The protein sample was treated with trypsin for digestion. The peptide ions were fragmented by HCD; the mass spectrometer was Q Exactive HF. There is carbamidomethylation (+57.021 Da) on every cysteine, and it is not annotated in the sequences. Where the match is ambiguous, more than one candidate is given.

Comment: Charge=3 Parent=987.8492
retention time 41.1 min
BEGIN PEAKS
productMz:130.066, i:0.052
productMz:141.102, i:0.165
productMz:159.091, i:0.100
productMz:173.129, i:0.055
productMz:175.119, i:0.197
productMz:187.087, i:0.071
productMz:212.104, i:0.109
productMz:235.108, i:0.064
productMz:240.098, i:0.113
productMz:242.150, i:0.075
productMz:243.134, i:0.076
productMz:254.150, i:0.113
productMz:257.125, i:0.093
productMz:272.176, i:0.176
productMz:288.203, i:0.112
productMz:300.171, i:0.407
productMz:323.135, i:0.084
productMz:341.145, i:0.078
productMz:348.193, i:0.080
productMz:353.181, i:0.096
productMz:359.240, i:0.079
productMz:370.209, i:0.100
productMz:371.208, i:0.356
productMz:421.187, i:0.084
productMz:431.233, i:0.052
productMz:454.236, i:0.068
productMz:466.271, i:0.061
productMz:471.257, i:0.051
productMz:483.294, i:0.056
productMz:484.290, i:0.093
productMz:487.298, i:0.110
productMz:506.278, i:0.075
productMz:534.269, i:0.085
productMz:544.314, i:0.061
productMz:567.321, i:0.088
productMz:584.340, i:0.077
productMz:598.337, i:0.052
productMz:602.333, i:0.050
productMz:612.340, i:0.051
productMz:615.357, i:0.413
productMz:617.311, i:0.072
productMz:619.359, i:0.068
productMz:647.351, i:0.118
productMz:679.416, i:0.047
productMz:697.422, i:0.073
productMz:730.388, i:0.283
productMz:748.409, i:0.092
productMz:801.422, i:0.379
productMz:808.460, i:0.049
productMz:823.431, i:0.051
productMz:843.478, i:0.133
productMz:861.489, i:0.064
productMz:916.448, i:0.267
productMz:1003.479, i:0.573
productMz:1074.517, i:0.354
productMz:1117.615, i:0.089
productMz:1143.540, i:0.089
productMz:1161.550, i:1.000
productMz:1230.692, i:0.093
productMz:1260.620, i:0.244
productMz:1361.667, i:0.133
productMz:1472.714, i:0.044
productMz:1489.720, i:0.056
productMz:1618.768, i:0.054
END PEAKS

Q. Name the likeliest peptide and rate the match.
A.
- LWAYLTIQQLLEQTVSASDADQQALR: confident

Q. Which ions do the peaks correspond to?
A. 175.119: y1, 288.203: y2, 359.240: y3, 487.298: y4, 615.357: y5, 730.388: y6, 801.422: y7, 916.448: y8, 1003.479: y9, 1074.517: y10, 1161.550: y11, 1260.620: y12, 1361.667: y13, 1489.720: y14, 1618.768: y15, 300.171: b2, 371.208: b3, 534.269: b4, 647.351: b5, 748.409: b6, 861.489: b7, 1117.615: b9, 1230.692: b10, 598.337: y5-NH3, 1143.540: y11-H2O, 843.478: b7-H2O, 272.176: a2, 506.278: a4, 619.359: a5, 235.108: internal AY, 242.150: internal IQ, 243.134: internal LE, 257.125: internal QQ, 348.193: internal AYL, 370.209: internal IQQ, 421.187: internal WAY, 471.257: internal TIQQ, 483.294: internal IQQL, 159.091: imm. W

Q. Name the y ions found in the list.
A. y1, y2, y3, y4, y5, y6, y7, y8, y9, y10, y11, y12, y13, y14 and y15.

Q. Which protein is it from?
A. Inter-alpha-trypsin inhibitor heavy chain H4 (ITIH4, Q14624), residues 547 to 572.

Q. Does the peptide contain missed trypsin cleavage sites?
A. No missed cleavages.

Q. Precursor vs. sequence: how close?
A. The calculated m/z equals 987.8487; accordingly, the error equals +0.5 ppm.